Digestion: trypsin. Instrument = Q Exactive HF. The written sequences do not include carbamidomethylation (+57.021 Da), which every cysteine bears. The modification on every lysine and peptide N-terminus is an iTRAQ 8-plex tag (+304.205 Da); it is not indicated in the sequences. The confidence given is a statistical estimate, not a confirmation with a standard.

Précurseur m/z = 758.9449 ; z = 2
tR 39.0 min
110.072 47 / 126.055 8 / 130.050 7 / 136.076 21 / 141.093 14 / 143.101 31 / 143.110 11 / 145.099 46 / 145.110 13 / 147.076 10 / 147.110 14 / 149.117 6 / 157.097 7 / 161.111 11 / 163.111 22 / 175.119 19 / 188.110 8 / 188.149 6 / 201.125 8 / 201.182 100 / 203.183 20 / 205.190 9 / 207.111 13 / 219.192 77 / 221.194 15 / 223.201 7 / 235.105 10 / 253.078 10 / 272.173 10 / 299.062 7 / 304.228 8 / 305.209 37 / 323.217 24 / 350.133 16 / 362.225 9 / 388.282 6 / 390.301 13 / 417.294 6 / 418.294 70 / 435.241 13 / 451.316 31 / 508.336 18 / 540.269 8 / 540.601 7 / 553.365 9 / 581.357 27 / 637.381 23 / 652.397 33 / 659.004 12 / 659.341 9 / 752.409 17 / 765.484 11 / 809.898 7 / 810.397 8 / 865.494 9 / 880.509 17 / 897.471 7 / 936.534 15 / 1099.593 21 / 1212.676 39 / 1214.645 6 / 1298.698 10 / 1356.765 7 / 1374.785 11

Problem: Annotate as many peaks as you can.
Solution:
- 451.32: y1
- 508.34: y2
- 637.38: y3
- 752.41: y4
- 865.49: y5
- 936.53: y6
- 1099.59: y7
- 418.29: b1
- 581.36: b2
- 652.40: b3
- 765.48: b4
- 880.51: b5
- 390.30: a1
- 553.37: a2
- 136.08: imm. Y

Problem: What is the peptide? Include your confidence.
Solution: LYAIDEGK [99%]

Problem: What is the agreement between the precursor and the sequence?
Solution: A theoretical m/z of 758.9452 puts the error at -0.4 ppm.

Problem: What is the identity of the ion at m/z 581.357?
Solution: mz=581.357; ion=b2; description=the first 2 residues (LY), charge 1+